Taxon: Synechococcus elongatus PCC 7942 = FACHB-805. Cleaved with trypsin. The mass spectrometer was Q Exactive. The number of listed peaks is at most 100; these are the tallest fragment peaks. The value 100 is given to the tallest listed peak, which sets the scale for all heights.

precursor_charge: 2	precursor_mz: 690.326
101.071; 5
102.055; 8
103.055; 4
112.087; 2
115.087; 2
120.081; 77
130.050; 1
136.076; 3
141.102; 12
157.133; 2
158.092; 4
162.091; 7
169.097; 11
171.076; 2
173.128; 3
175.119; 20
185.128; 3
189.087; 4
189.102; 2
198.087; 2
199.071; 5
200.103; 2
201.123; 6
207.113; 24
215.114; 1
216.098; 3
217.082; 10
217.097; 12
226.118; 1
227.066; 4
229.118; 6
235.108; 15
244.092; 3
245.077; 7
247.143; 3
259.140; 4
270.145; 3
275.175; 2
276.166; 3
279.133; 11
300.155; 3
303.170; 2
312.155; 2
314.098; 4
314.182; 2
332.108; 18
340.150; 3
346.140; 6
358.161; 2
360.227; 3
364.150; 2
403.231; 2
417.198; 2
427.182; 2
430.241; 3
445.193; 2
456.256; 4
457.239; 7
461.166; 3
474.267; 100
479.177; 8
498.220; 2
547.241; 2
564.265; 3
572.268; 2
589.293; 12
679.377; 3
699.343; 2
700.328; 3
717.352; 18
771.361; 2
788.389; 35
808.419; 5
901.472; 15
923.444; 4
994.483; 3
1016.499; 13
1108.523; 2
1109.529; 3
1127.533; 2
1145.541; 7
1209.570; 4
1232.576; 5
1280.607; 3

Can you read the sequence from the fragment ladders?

The neutral mass calculated from the precursor m/z 690.326 and charge 2+ is 1378.637 Da.

y series from the C-terminal end, starting value H2O + H+ (19.018):
y1 175.119: +156.101 = R
y2 276.166: +101.047 = T
y4 474.267: +198.101 = possibly P + T (order not shown)
y5 589.293: +115.026 = D
y6 717.352: +128.059 = Q
y7 788.389: +71.037 = A
y8 901.472: +113.083 = L/I
y9 1016.499: +115.027 = D
y10 1145.541: +129.042 = perhaps E
y11 1232.576: +87.035 = S
Delta mass, final y ion to intact peptide (MH+): 147.07 = F

From a start of one proton (1.007), the b ions read from the N-terminal end:
b2 235.108: +234.101 = possibly A + Y, or F + S, or H + P (order not shown)
b3 364.150: +129.042 = perhaps E
b4 479.177: +115.027 = D

That gives FS{129.042}DLAQD{198.101}TR; these steps do not settle the rest. Each L may be isoleucine.

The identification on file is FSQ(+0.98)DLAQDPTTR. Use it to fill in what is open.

- Q(+0.98): calculated 129.043, observed 129.042
- PT: calculated 198.100, observed 198.101
Whole peptide: calculated 1378.636 Da, measured 1378.637.

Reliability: 0.99
Fragment assignments: 101.07 (imm(Q)) | 112.09 (imm(R-NH3)) | 120.08 (imm(F)) | 157.13 (int(LA-CO)) | 158.09 (y1-NH3) | 175.12 (y1) | 185.13 (int(LA)) | 189.09 (int(SQ(+0.98)-CO)) | 199.07 (int(SQ(+0.98)-H2O)) | 200.10 (int(AQ)) | 201.12 (int(DL-CO)) | 207.11 (a2) | 216.10 (int(QD-CO)) | 217.08 (int(SQ(+0.98))) | 217.10 (b2-H2O) | 229.12 (int(DL)) | 235.11 (b2) | 244.09 (int(QD)) | 245.08 (int(Q(+0.98)D)) | 259.14 (y2-NH3) | 276.17 (y2) | 300.16 (int(DLA)) | 314.10 (int(SQ(+0.98)D-H2O)) | 332.11 (int(SQ(+0.98)D)) | 346.14 (b3-H2O) | 358.16 (int(Q(+0.98)DL)) | 364.15 (b3) | 445.19 (int(SQ(+0.98)DL)) | 456.26 (y4-H2O) | 457.24 (y4-NH3) | 461.17 (b4-H2O) | 474.27 (y4) | 479.18 (b4) | 564.27 (y10-H2O^2+) | 572.27 (y5-NH3) | 589.29 (y5) | 699.34 (y6-H2O) | 700.33 (y6-NH3) | 717.35 (y6) | 771.36 (y7-NH3) | 788.39 (y7) | 901.47 (y8) | 1016.50 (y9) | 1127.53 (y10-H2O) | 1145.54 (y10) | 1232.58 (y11)